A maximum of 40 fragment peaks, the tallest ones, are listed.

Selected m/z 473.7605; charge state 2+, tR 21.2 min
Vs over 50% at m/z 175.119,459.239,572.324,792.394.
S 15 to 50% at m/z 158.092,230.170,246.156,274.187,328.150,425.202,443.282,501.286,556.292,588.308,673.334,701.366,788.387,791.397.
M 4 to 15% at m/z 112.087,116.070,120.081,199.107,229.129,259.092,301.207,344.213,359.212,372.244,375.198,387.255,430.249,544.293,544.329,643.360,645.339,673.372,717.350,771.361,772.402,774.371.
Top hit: (tmt)-EAAAEAR (prob. 0.55); or (tmt)-AAAEEAR (prob. 0.30)
The fragments do not clearly separate these candidates.
Matched peaks, taking the likeliest candidate: imm R-NH3 at 112.087; y1-NH3 at 158.092; y1 at 175.119; y2-NH3 at 229.129; cleaved tag at 230.170; y2 at 246.156; b1 at 359.212; y3 at 375.198; b2 at 430.249; b3 at 501.286; a4 at 544.329; b4 at 572.324; y6 at 588.308; a5 at 673.372; b5 at 701.366; b6 at 772.402

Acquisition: The study's record names Homo sapiens and Mus musculus. Conditions of this sample: material: patient-derived xenograft tumor; clinical group: ER-positive breast cancer; fraction: 04. Proteins were cut into peptides with trypsin. These are HCD spectra acquired on LTQ Orbitrap.